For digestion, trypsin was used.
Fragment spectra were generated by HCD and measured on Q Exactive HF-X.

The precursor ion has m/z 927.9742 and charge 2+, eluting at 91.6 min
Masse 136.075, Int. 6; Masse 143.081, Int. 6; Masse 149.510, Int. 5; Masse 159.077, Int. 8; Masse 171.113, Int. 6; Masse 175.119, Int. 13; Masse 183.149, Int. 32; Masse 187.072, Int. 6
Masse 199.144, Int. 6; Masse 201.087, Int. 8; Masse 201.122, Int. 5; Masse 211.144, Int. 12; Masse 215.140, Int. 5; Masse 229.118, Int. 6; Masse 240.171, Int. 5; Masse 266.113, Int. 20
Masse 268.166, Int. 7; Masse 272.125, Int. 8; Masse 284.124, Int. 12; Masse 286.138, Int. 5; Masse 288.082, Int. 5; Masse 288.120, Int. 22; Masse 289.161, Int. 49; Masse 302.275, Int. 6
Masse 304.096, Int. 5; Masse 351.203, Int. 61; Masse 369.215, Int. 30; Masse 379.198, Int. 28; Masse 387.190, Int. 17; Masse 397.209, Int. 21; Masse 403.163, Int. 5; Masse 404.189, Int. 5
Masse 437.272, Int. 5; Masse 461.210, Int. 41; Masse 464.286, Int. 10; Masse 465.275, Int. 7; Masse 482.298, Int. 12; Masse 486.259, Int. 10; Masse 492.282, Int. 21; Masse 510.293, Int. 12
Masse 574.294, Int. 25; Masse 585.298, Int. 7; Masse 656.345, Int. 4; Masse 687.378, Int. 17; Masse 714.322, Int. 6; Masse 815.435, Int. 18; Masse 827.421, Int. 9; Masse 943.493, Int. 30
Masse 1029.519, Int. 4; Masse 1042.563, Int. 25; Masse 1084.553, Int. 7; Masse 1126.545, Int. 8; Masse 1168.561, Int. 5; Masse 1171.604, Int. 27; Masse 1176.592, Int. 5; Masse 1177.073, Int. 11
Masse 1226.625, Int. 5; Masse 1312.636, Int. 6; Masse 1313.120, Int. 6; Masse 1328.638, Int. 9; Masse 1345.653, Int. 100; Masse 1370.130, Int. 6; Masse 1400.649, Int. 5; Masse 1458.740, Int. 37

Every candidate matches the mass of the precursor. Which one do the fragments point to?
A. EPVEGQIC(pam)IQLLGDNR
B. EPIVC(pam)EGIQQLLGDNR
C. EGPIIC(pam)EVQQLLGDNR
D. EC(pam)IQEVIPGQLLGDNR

Candidate C: EGPIIC(pam)EVQQLLGDNR. The b and y ions that match come to 8 for A, 9 for B, 17 for C and 9 for D.

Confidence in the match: 0.90
Explained peaks: 159.077 = a2; 171.113 = LG internal; 175.119 = y1; 183.149 = PI-CO internal; 187.072 = b2; 201.122 = EV-CO internal; 211.144 = PI internal; 229.118 = EV internal; 266.113 = b3-H2O; 268.166 = GPI internal; 284.124 = b3; 286.138 = LGD internal; 289.161 = y2; 304.096 = C(pam)E internal; 369.215 = a4; 379.198 = b4-H2O; 397.209 = b4; 403.163 = C(pam)EV internal; 404.189 = y3; 461.210 = y4; 482.298 = a5; 492.282 = b5-H2O; 510.293 = b5; 574.294 = y5; 687.378 = y6; 815.435 = y7; 943.493 = y8; 1042.563 = y9; 1168.561 = b10; 1171.604 = y10; 1345.653 = y11; 1458.740 = y12